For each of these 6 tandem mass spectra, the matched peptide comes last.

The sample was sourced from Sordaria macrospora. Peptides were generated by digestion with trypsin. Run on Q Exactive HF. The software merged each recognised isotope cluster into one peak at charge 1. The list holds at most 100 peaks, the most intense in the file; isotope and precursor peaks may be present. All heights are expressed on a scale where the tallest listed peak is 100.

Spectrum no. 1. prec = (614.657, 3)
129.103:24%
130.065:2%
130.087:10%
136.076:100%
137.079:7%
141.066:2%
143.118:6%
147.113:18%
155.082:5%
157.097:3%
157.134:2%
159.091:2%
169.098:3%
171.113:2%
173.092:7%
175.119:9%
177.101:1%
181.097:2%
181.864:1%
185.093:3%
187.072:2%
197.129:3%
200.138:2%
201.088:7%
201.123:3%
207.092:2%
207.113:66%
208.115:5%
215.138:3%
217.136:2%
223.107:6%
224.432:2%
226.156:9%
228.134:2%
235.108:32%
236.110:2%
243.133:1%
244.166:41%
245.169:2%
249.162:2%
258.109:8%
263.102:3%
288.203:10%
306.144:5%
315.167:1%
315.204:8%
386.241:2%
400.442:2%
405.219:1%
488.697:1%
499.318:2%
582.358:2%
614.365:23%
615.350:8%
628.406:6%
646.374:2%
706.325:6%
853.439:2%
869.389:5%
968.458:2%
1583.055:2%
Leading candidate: AYAEGLGGLNHIM[Oxidation]IAAPK [90%]
Bonds covered: 6 of 17
Matched peaks: immonium Y 136.076, a2 207.113, y2 244.166, b2 235.108, y1-H2O 129.103, y1 147.113, y1-NH3 130.087, y2-H2O 226.156, y3 315.204, AEG internal 258.109, AE-CO internal 173.092, AE internal 201.088, immonium Y M+1 137.079, GL-CO internal 143.118, b3 306.144, a2 M+1 208.115, AP internal 169.098, b2 M+1 236.110, y4 386.241, LN internal 228.134, GL internal 171.113, EG internal 187.072, y2 M+1 245.169, y6-CH4SO 582.358, LN-CO internal 200.138, y6-NH3++ 315.167

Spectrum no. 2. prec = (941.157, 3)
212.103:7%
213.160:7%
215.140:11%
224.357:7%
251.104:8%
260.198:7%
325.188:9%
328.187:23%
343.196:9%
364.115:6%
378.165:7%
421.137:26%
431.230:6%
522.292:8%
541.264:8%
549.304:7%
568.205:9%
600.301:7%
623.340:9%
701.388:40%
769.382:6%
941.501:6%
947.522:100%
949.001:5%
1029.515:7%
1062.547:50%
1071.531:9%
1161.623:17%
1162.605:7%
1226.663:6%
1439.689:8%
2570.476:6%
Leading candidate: TLQAGEVESVGVIVDYVDPNLTDFIK [90%]
Bonds covered: 11 of 25
Matched peaks: y8 947.522, y9 1062.547, IVD internal 328.187, y10 1161.623, b2 215.140, b11 1071.531, b3-H2O 325.188, y5 623.340, b3 343.196, y4 522.292, PNLTD internal 541.264, y12 1439.689, VDY internal 378.165, VI internal 213.160, b6 600.301, y2 260.198, PN internal 212.103

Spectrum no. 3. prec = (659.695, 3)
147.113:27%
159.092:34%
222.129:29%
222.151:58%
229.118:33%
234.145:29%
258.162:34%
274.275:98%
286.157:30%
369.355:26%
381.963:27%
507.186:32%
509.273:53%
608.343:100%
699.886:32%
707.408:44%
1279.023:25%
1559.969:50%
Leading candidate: WVLDNSLLDTIVVGFASK [90%]
Bonds covered: 6 of 17
Matched peaks: y6 608.343, y5 509.273, y7 707.408, immonium W 159.092, a2 258.162, LD internal 229.118, b2 286.157, y2 234.145, y1 147.113

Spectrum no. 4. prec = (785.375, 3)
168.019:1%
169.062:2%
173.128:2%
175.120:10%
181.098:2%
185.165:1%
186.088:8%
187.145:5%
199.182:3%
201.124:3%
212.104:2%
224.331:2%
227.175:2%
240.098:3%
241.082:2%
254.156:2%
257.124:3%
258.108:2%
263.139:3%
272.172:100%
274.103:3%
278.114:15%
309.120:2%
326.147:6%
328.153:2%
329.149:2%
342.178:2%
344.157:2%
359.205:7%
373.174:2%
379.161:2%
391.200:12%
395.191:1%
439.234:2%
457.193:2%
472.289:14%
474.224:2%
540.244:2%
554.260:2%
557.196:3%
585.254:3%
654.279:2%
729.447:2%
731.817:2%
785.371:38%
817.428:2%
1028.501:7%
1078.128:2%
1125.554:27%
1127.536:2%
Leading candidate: ANASITSPTEEQPPNTEDLPSR [90%]
Bonds covered: 8 of 21
Matched peaks: y10 1125.554, y4 472.289, y1 175.120, b2 186.088, y3 359.205, y9 1028.501, b4-H2O 326.147, PTEEQ internal 585.254, b3-NH3 240.098, b3 257.124, b2-NH3 169.062, y3-NH3 342.178, PTEE internal 457.193, b5-H2O 439.234, b4 344.157, PPNTED internal 654.279, PTE internal 328.153

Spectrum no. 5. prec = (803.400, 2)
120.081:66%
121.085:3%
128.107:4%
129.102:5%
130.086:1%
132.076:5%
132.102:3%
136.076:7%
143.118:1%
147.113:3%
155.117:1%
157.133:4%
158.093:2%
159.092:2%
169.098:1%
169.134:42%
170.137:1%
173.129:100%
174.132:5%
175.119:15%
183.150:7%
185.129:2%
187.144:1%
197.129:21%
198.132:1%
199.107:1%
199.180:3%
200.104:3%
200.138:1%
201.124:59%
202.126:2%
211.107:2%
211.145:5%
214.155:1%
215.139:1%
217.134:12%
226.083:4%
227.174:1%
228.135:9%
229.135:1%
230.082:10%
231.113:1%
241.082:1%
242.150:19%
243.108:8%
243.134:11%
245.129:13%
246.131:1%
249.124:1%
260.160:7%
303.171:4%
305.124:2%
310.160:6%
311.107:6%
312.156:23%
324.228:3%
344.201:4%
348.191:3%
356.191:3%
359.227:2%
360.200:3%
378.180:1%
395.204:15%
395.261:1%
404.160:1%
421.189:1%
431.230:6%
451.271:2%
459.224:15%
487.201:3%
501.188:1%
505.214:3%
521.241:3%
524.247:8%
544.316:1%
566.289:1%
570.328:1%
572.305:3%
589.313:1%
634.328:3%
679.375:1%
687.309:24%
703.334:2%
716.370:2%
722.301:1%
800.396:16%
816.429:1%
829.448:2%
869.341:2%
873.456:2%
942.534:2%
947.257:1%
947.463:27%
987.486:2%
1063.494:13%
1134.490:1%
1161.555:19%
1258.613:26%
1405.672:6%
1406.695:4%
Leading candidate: TVFPVDFIYEGYR [99%]
Bonds covered: 10 of 12
Matched peaks: a2 173.129, immonium F 120.081, b2 201.124, PV-CO internal 169.134, y7 947.463, y10 1258.613, y5 687.309, PVD internal 312.156, PV internal 197.129, y9 1161.555, y6 800.396, FPVD internal 459.224, y1 175.119, y3 395.204, FP internal 245.129, FP-CO internal 217.134, y4 524.247, immonium Y 136.076, y11 1405.672, a2 M+1 174.132, immonium F M+1 121.085, PVDFI internal 572.305, b3 348.191, y1-NH3 158.093, b2 M+1 202.126, PV internal M+1 198.132, b5 544.316, PV-CO internal M+1 170.137, y3-NH3 378.180, FP internal M+1 246.131

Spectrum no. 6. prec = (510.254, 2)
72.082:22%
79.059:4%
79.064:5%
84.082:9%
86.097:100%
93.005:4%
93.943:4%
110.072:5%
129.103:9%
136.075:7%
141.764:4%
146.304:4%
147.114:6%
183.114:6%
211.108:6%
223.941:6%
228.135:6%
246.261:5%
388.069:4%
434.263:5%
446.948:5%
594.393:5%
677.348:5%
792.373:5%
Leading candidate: LNDGGETSVK [90%]
Bonds covered: 4 of 9
Matched peaks: immonium L/I 86.097, immonium V 72.082, immonium K-NH3 84.082, y1-H2O 129.103, b2-NH3 211.108, y1 147.114, b2 228.135, y4 434.263, y7 677.348, y8 792.373